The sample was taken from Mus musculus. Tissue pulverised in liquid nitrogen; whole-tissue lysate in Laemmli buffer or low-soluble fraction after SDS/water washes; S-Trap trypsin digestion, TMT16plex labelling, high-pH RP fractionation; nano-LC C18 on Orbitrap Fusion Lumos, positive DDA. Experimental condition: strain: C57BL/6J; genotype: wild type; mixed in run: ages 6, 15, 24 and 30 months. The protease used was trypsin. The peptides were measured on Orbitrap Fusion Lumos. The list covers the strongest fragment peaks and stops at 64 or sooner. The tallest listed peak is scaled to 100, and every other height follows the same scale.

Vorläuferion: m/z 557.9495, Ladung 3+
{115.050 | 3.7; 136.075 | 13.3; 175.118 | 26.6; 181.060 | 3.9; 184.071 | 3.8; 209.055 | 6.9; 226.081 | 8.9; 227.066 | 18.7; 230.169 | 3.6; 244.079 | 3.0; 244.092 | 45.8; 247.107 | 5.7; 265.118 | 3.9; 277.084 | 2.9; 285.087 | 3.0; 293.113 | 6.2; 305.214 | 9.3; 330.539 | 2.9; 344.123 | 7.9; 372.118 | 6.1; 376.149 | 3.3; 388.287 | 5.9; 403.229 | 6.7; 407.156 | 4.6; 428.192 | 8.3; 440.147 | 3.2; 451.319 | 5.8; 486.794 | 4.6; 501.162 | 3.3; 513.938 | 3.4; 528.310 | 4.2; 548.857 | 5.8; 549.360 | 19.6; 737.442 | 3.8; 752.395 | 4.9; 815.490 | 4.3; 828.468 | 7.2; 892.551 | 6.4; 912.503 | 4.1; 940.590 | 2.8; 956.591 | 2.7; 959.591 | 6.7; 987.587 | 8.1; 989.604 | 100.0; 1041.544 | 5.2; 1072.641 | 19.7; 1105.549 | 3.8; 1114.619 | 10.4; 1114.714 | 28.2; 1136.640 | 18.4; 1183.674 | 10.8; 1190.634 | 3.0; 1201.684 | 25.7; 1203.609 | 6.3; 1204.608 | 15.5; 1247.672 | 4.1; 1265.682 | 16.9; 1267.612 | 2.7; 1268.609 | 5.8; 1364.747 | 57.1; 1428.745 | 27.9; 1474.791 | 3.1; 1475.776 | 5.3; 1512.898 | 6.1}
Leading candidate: DQYEM[+15.9949]PGK[+304.2071]LDR (medium); DQYEMP[+15.9949]GK[+304.2071]LDR (very low)
Taxon: Mus musculus
Marked peaks, taking the likeliest candidate:
mz,ion
175.118,y(1)
403.229,y(3)
892.551,y(5)
989.604,y(6)
1136.640,y(7)
1265.682,y(8)
1428.745,y(9)
244.092,b(2)
407.156,b(3)
486.794,y(6)-NH3 2+
1072.641,y(7)-CH4SO
1201.684,y(8)-CH4SO
1247.672,y(8)-H2O
1364.747,y(9)-CH4SO
226.081,b(2)-H2O
227.066,b(2)-NH3
265.118,YE-CO internal
277.084,EM[+15.9949] internal
293.113,YE internal
440.147,YEM[+15.9949] internal
815.490,PGK[+304.2071]LD internal
136.075,immonium Y
305.214,whole tag